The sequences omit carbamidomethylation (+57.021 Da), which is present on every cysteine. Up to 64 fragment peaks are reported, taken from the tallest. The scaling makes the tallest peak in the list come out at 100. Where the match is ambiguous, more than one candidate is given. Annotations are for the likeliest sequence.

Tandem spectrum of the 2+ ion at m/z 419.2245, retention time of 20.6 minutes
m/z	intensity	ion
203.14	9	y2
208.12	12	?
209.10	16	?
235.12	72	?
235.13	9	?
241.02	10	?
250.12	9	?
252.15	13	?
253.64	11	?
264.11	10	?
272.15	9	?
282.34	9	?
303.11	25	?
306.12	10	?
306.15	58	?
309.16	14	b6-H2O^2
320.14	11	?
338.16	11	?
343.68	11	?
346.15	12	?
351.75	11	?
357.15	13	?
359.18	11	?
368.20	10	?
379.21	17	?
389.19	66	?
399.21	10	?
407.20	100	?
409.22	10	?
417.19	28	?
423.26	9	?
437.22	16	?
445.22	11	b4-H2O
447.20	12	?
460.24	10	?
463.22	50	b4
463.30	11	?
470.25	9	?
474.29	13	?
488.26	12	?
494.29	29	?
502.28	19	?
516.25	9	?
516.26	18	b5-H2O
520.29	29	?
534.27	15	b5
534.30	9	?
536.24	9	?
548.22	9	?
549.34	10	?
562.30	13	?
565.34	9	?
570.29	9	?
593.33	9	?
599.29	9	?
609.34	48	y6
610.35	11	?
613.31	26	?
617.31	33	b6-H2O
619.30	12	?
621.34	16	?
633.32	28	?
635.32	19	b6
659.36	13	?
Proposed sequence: VEPHATIA
Confidence: good
Calculated monoisotopic mass: 836.4392 Da; Intensity explained: 18%; Backbone bonds with an ion: 4 of 7; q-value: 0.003; Protein: Very-long-chain enoyl-CoA reductase (TECR, Q9NZ01); Neutral mass: 836.434 Da; Cleavage: one end was not made by the enzyme; Order not shown by the fragments: V1-E2, P3-H4, I7-A8

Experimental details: The sample derives from Homo sapiens. Sample details: strain: FreeStyle 293-F; material: cells; treatment: glucagon (1-29); dose: 1 µM; time: 10 min. Cleavage enzyme: trypsin.